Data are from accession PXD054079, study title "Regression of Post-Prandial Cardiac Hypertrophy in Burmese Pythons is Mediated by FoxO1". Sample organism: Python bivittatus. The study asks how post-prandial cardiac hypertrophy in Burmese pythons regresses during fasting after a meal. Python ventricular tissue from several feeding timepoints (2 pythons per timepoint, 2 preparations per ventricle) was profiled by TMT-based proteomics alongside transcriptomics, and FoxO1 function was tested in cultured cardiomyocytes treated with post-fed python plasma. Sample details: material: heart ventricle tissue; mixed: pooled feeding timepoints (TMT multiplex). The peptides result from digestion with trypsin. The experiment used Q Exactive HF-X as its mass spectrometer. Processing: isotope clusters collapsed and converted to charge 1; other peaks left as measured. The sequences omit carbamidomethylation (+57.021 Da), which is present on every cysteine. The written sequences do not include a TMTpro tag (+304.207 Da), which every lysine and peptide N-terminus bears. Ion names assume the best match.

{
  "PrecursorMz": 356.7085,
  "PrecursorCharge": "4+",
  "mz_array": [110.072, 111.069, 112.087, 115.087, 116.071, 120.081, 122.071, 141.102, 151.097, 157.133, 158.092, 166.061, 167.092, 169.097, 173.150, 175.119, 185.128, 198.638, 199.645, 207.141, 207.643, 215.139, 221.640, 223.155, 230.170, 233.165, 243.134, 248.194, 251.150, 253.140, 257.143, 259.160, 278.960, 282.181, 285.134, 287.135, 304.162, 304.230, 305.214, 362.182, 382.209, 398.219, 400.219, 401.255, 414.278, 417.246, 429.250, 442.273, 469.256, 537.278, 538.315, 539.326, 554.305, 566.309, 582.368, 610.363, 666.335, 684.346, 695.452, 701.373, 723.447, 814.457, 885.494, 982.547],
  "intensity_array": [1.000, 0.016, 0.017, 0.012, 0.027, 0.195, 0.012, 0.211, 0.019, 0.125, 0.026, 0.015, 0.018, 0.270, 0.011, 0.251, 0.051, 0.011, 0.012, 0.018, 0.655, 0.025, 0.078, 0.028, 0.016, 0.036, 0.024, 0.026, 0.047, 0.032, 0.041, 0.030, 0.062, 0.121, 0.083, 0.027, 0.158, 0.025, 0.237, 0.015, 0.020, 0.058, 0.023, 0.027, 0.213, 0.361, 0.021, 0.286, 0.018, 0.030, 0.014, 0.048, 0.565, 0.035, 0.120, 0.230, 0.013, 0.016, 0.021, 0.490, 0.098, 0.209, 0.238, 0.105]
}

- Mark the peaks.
    110.072 imm(H)
  112.087 imm(R-NH3)
  120.081 imm(F)
  141.102 int PA-CO
  157.133 int AL-CO
  158.092 y1-NH3+
  169.097 int PA
  175.119 y1+
  185.128 int AL
  215.139 int LE-CO
  221.640 b1++
  223.155 int HL-CO
  243.134 int LE
  251.150 int HL
  257.143 int FH-CO
  282.181 int PAL
  285.134 int FH
  287.135 y2-NH3+
  304.162 y2+
  305.214 intact tag
  398.219 int LFH
  400.219 y3-NH3+
  414.278 a1+
  417.246 y3+
  429.250 int PALF
  442.273 b1+
  469.256 int ALFH
  537.278 y4-NH3+
  539.326 b2+
  554.305 y4+
  566.309 int PALFH
  582.368 a3+
  610.363 b3+
  684.346 y5-NH3+
  695.452 a4+
  701.373 y5+
  723.447 b4+
  814.457 y6+
  885.494 y7+
  982.547 y8+

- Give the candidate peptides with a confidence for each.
  HPALFHLER
Assignment confidence: very strong

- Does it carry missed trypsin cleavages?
  Count: 0.

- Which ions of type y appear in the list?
  y1, y2, y3, y4, y5, y6, y7 and y8.

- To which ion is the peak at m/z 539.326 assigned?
  The peak at m/z 539.326 is assigned to b2+, which represents the first 2 residues (HP), charge 1+.